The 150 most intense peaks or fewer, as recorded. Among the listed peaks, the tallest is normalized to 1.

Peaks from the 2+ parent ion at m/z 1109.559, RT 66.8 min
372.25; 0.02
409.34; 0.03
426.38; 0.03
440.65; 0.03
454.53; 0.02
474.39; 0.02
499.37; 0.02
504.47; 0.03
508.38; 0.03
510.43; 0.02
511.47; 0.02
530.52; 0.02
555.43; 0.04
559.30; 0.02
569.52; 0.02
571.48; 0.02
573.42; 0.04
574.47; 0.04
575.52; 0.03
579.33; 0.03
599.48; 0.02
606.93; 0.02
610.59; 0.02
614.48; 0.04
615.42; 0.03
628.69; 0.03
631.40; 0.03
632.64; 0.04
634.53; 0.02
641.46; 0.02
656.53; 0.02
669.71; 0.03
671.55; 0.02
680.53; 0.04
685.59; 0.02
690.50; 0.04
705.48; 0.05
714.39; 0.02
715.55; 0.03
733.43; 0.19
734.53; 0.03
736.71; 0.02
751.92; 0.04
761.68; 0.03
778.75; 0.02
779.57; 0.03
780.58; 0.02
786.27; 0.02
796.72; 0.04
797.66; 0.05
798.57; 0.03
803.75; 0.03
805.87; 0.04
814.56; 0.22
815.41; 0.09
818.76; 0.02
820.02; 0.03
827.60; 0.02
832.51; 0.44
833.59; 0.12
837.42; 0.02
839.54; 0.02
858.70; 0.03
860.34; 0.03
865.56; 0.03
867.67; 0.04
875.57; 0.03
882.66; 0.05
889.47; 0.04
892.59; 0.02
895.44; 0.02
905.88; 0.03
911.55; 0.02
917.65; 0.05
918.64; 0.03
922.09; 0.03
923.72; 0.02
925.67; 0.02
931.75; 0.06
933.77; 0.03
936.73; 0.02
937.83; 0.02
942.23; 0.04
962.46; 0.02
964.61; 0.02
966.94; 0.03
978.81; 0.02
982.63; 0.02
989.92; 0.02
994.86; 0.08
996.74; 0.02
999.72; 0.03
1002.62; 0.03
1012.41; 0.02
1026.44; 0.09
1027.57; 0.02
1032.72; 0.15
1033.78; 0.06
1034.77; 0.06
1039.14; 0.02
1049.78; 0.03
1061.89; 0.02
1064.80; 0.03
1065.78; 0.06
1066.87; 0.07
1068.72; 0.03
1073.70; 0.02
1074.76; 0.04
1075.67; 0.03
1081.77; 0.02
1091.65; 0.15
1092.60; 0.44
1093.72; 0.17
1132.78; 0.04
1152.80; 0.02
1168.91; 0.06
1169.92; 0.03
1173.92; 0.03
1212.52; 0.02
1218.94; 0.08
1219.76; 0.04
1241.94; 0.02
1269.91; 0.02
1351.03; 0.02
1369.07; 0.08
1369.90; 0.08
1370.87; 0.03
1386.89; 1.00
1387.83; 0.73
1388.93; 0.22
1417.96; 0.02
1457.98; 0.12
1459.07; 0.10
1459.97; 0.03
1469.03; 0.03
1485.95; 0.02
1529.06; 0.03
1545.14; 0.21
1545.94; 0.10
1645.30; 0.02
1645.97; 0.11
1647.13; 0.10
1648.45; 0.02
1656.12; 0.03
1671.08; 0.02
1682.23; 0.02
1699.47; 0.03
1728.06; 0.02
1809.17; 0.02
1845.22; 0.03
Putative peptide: TEQDVTSAPASVTVVTQEDLK [0.99]
PTMs: none | Molecular formula: C93H156N24O38 | Monoisotopic mass: 2217.1012 Da | Matched intensity: 47% | Backbone bonds with an ion: 11 of 20 | Taxon: Myxococcus xanthus | Neutral mass: 2217.103 Da | Stretches of unproven order: T1-D4, P9-A10, S11-V12, E18-K21
Ion assignments: 1386.89 -> y13+; 1387.83 -> y13+ 13C; 832.51 -> b8+ or y7+; 814.56 -> b8-H2O+ or y7-H2O+; 1545.14 -> y15+; 733.43 -> y6+; 1032.72 -> y9+; 1457.98 -> y14+; 1645.97 -> y16+; 1459.07 -> y14+ 13C; 1647.13 -> y16+ 13C; 1545.94 -> y15+ 13C; 1218.94 -> y11+; 1033.78 -> y9+ 13C; 931.75 -> y8+; 555.43 -> b5-H2O+; 632.64 -> y5+; 573.42 -> b5+; 614.48 -> y5-H2O+; 1219.76 -> y11+ 13C; 734.53 -> y6+ 13C; 715.55 -> y6-H2O+; 504.47 -> y4+; 982.63 -> b10-H2O+; 474.39 -> b4+; 656.53 -> b6-H2O+; 911.55 -> b9-H2O+; 1728.06 -> y17-NH3+; 1485.95 -> b15+

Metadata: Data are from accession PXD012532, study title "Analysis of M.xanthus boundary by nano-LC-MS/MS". Origin (species): Myxococcus xanthus DK 1622. Peptides were produced with trypsin as the protease. Which instrument and fragmentation? LTQ Orbitrap Velos and CID. Fragments were measured at unit resolution, so match them within 0.5 m/z.